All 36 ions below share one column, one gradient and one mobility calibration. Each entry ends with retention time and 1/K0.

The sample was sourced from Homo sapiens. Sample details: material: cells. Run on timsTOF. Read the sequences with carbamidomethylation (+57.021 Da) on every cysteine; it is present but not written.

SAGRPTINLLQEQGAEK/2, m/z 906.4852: 32.8 min, 1/K0 1.122
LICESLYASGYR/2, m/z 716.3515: 40.7 min, 1/K0 1.014
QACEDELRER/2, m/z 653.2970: 8.0 min, 1/K0 0.957
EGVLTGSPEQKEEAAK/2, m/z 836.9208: 12.9 min, 1/K0 1.111
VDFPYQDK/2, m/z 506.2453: 29.3 min, 1/K0 0.850
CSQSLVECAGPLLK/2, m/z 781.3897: 48.3 min, 1/K0 1.054
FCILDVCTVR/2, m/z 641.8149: 60.3 min, 1/K0 0.947
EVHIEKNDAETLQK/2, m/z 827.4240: 11.4 min, 1/K0 1.087
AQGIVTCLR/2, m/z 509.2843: 27.1 min, 1/K0 0.875
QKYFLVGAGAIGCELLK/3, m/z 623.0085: 66.3 min, 1/K0 0.890
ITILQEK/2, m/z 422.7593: 26.5 min, 1/K0 0.787
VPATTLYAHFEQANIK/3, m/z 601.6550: 46.1 min, 1/K0 0.902
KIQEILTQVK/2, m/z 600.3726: 28.6 min, 1/K0 0.940
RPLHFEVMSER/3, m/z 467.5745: 24.0 min, 1/K0 0.820
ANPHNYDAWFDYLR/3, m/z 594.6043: 63.3 min, 1/K0 0.837
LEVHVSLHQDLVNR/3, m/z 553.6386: 35.7 min, 1/K0 0.859
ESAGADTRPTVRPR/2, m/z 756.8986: 7.1 min, 1/K0 0.981
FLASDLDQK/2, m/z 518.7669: 28.6 min, 1/K0 0.862
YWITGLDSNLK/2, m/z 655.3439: 58.9 min, 1/K0 0.976
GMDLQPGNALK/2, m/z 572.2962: 33.2 min, 1/K0 0.897
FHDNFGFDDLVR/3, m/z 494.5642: 55.8 min, 1/K0 0.787
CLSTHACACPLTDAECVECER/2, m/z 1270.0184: 33.8 min, 1/K0 1.319
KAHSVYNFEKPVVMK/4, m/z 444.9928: 22.7 min, 1/K0 0.822
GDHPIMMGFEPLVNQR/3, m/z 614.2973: 58.0 min, 1/K0 0.812
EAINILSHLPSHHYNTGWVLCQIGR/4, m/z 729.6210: 64.3 min, 1/K0 0.926
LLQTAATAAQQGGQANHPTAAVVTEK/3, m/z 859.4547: 27.7 min, 1/K0 1.087
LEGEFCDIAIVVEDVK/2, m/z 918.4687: 79.8 min, 1/K0 1.147
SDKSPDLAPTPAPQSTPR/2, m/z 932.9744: 19.8 min, 1/K0 1.114
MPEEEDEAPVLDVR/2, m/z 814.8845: 43.4 min, 1/K0 1.053
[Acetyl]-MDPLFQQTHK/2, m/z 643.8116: 48.4 min, 1/K0 0.970
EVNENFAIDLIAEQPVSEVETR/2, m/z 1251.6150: 78.0 min, 1/K0 1.344
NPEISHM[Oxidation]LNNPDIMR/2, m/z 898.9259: 31.9 min, 1/K0 1.119
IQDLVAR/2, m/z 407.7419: 27.4 min, 1/K0 0.776
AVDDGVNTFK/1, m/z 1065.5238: 20.9 min, 1/K0 1.191
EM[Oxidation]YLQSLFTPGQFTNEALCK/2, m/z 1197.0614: 77.4 min, 1/K0 1.285
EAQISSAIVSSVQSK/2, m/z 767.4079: 39.2 min, 1/K0 1.040